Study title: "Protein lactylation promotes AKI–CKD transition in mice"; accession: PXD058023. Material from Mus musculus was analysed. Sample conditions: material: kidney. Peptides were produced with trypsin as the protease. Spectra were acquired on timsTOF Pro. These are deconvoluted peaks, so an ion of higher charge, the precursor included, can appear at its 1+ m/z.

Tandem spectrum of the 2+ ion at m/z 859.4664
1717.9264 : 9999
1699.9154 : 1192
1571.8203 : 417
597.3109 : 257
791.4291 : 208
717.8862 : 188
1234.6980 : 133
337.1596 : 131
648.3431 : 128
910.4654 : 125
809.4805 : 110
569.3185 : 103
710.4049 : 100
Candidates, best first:
- HAQFLLVNFNHIHK [0.90]
Error: -1.7 ppm | Measured neutral mass: 1716.918 Da
Ion assignments:
1717.9264 : 9999 (prec)
1699.9154 : 1192 (?)
1571.8203 : 417 (b13)
597.3109 : 257 (b5)
791.4291 : 208 (?)
717.8862 : 188 (b12^2+)
1234.6980 : 133 (y10)
337.1596 : 131 (b3)
648.3431 : 128 (?)
910.4654 : 125 (?)
809.4805 : 110 (b7)
569.3185 : 103 (a5)
710.4049 : 100 (b6)